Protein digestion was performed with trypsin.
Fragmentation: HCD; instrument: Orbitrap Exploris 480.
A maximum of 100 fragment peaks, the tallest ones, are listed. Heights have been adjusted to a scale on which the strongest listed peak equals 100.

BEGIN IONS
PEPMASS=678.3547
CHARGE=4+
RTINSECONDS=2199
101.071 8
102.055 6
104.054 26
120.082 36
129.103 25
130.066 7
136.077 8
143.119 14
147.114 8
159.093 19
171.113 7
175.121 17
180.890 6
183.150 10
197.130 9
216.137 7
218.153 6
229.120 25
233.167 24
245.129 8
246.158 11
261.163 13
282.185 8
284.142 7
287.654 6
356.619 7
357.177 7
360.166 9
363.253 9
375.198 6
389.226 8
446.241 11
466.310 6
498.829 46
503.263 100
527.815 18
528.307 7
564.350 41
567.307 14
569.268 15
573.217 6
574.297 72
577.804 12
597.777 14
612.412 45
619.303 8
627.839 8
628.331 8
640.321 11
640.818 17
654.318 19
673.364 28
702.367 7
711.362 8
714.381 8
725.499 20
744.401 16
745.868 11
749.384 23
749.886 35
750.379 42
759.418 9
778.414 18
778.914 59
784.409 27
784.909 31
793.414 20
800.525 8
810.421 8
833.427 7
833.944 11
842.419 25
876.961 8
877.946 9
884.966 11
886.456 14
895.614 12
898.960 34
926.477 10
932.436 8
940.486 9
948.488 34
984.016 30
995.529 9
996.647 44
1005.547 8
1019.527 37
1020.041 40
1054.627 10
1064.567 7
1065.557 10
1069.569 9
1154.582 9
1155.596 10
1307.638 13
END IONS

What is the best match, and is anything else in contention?
SKYVNAFFSPADREAIVAAVAGAEAR
Est. probability: 90%
Could also be: none close

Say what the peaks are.
imm E 102.055
imm F 120.082
imm Y 136.077
y1 175.121
b2 216.137
y2 246.158
y6²⁺ 287.654
y3 375.198
y4 446.241
y5 503.263
int PADRE 569.268
y6 574.297
y7 673.364
y8 744.401
b7 810.421
b15-H2O²⁺ 833.427
y17²⁺ 833.944
b15²⁺ 842.419
b16²⁺ 898.960
b17²⁺ 948.488
b18²⁺ 984.016
b19²⁺ 1019.527

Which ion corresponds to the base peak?
m/z 503.263 is assigned as y5, that is, the last 5 residues (GAEAR), charge 1+.

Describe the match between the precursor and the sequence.
Expected m/z 678.3541; deviation +0.8 ppm.